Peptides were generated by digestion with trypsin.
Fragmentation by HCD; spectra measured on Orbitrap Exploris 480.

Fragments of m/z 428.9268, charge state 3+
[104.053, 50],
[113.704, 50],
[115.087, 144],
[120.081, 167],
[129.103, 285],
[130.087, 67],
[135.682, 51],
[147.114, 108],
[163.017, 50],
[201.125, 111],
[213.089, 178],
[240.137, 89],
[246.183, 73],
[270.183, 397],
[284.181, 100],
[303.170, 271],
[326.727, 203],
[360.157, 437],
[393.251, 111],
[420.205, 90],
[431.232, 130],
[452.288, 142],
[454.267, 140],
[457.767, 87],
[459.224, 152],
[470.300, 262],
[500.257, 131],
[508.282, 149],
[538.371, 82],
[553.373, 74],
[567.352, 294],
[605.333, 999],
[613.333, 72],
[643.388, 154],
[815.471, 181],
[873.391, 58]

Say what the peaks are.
{"y1+ +K": 147.114, "y2+ +V": 246.183, "y3+ +F": 393.251, "y4+ +D": 508.282, "y5+ +P": 605.333, "y5++": 303.170, "y7+ +PL": 815.471, "b4+": 470.300, "b5+ +P": 567.352, "b5++": 284.181, "y1-H2O+": 129.103, "y1-NH3+": 130.087, "b4-H2O+": 452.288, "a2+": 201.125, "int(PD)": 213.089, "int(PDF)": 360.157, "int(PDFV)": 459.224, "Imm-F": 120.081}

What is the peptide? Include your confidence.
VEKIPLPDFVK
Reliability: 0.99

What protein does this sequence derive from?
TolC family protein (C3Y92_18560, A0A4V0YRA6, Solidesulfovibrio carbinolicus), residues 65 to 75.

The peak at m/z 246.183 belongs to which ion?
At m/z 246.183 the ion is y2+, which denotes the last 2 residues (VK), charge 1+.

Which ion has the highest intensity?
m/z 605.333 corresponds to y5+, i.e. the last 5 residues (PDFVK), charge 1+.

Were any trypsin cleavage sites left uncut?
1; cleavage was missed after K3.